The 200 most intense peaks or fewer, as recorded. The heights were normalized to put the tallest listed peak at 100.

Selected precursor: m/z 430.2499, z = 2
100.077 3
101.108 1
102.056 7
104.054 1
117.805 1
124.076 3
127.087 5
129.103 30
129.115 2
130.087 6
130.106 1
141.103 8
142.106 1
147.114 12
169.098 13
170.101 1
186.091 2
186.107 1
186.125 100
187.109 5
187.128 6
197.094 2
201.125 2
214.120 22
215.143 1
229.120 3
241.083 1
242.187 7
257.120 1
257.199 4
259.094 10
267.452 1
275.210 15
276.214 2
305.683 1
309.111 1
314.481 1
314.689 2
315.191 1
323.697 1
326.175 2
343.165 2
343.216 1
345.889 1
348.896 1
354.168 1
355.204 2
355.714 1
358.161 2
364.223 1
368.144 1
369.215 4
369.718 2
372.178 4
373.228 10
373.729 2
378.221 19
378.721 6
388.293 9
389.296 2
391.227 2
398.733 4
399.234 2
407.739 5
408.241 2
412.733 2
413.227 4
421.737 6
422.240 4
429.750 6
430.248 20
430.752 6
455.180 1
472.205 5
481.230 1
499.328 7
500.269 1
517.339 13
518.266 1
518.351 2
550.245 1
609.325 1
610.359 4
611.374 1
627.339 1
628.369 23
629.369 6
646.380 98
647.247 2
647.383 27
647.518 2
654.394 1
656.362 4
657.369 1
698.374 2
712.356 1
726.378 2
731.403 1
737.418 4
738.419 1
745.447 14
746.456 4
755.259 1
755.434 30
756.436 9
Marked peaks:
| m/z | ion |
|---|---|
| 101.108 | K immonium |
| 102.056 | E immonium |
| 129.103 | y1-H2O |
| 130.087 | y1-NH3 |
| 130.106 | y1-H2O isotope |
| 147.114 | y1 |
| 186.125 | a2 |
| 187.128 | a2 isotope |
| 197.094 | b2-NH3 |
| 201.125 | internal VE-CO |
| 214.120 | b2 |
| 229.120 | internal VE |
| 241.083 | internal EE-H2O |
| 242.187 | internal IK |
| 257.199 | y2-H2O |
| 259.094 | internal EE |
| 275.210 | y2 |
| 276.214 | y2 isotope |
| 314.689 | y5-H2O^2 |
| 315.191 | y5-H2O^2 isotope |
| 323.697 | y5^2 |
| 343.165 | b3 |
| 354.168 | internal EEI-H2O |
| 358.161 | internal VEE |
| 364.223 | y6-H2O^2 |
| 372.178 | internal EEI |
| 373.228 | y6^2 |
| 373.729 | y6^2 isotope |
| 388.293 | y3 |
| 389.296 | y3 isotope |
| 421.737 | precursor-NH3^2 |
| 422.240 | precursor-NH3^2 isotope |
| 430.248 | precursor^2 |
| 430.752 | precursor^2 isotope |
| 455.180 | b4-NH3 |
| 472.205 | b4 |
| 499.328 | y4-H2O |
| 517.339 | y4 |
| 628.369 | y5-H2O |
| 629.369 | y5-H2O isotope |
| 646.380 | y5 |
| 647.383 | y5 isotope |
| 745.447 | y6 |
| 746.456 | y6 isotope |
Candidate: NVEEIKK
Confidence in the match: 99%
Runners-up: nothing close
Modified residues: none; Molecular formula: C37H66N10O13; Precursor mass error: +4.8 ppm; Share of listed intensity explained: 72%; Bonds covered: 6 of 6; Neutral mass: 858.485 Da; Residues whose order the peaks leave open: none

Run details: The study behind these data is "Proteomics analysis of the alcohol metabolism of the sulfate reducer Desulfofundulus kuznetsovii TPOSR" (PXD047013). Organism: Desulfofundulus sp. TPOSR. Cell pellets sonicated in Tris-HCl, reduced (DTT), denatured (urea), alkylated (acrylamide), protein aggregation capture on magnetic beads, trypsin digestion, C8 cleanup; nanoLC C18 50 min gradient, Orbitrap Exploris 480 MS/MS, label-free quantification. The sample: strain: TPOSR (DSM 110707); genome: GCF_011393055.1; material: cells; time: mid-exponential phase. The proteins underwent trypsin digestion. Measured on Orbitrap Exploris 480 (HCD).